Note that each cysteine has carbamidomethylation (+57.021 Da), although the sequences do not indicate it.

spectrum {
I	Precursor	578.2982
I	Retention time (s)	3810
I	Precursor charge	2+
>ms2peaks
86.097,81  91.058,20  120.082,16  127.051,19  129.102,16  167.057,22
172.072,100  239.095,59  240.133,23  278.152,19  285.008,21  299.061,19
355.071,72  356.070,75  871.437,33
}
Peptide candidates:
- GNLFDFAIMK | 90%
Modified residues: none
Chemical formula: C54H82N12O14S
Monoisotopic mass: 1154.5794 Da
Error: +2.1 ppm
Explained intensity: 45%
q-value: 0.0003
Protein match: D-xylonate dehydratase (xylD, Q9A9Z2)
Position in protein: 391-400
Residues the ladder does not order: G1-N2, F4-I8, M9-K10
Fragment annotation:
- 86.097: imm. L/I
- 120.082: imm. F
- 129.102: y1-H2O
- 172.072: b2
- 278.152: y2
- 871.437: y7

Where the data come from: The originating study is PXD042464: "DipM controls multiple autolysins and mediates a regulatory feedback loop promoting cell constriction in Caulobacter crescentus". Sample from Caulobacter vibrioides. Experimental condition: strain: NA1000 derivative; material: cells; extract: anti-FLAG co-immunoprecipitation after formaldehyde crosslinking. The protease here was trypsin. The mass spectrometer used was Q Exactive Plus, with HCD as the fragmentation method.